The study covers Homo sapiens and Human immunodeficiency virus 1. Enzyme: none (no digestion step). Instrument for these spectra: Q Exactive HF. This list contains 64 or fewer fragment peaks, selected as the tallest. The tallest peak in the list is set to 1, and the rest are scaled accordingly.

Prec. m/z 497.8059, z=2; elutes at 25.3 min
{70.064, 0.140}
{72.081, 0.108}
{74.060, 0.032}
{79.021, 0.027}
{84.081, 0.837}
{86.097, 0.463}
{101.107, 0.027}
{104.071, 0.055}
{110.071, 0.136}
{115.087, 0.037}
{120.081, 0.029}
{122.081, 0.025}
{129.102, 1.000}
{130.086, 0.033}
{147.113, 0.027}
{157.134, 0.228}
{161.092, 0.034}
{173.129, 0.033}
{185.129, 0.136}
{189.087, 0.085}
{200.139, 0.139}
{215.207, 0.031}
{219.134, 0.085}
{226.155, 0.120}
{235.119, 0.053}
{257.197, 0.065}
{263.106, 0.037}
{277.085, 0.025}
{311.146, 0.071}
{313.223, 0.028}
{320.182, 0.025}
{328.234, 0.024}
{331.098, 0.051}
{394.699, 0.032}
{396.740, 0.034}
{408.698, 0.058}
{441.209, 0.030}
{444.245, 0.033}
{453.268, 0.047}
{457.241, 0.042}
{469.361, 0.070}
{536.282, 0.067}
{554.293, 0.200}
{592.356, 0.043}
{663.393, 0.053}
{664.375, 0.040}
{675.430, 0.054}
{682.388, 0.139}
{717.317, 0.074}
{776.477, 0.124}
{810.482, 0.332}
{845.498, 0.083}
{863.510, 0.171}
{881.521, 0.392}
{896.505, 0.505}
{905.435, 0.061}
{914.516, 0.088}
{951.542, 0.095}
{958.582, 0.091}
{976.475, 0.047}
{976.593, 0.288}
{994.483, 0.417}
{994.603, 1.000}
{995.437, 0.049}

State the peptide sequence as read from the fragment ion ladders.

Neutral precursor mass: 993.597 Da, from m/z 497.8059 at charge 2+.

y series, reading in from the C-terminus, initial value water plus a proton (19.018):
y2 219.134: +200.116 = a gap, perhaps L/I + S, or T + V
y3 320.182: +101.048 = T
y4 457.241: +137.059 = H
y5 554.293: +97.052 = P
y6 682.388: +128.095 = K
y7 810.482: +128.094 = K
y8 881.521: +71.039 = A
Final y -> MH+: 113.08 = L/I

With a proton (1.007) as the starting point, the b ladder from the N-terminus reads:
b2 185.129: +184.122 = a gap, perhaps A + L/I
b3 313.223: +128.094 = K
b? 675.430: +362.207 = a gap, left open
b? 776.477: +101.047 = T
b? 863.510: +87.033 = S
MH+ minus water minus the last b ion: 113.08 = L/I

Peptide match LAKKPHTSL; calc. mass 993.597 Da. Note that the steps do not separate L from I.

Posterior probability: 0.99
Ion assignments: [(70.064, "imm P"), (74.060, "imm T"), (84.081, "imm K-NH3"), (86.097, "imm L/I"), (101.107, "imm K"), (110.071, "imm H"), (157.134, "a2"), (185.129, "b2"), (219.134, "y2"), (313.223, "b3"), (320.182, "y3"), (328.234, "int. AKK"), (396.740, "y7-H2O++"), (457.241, "y4"), (536.282, "y5-H2O"), (554.293, "y5"), (664.375, "y6-H2O"), (675.430, "b6"), (682.388, "y6"), (776.477, "b7"), (810.482, "y7"), (845.498, "b8-H2O"), (863.510, "b8"), (881.521, "y8"), (994.603, "precursor")]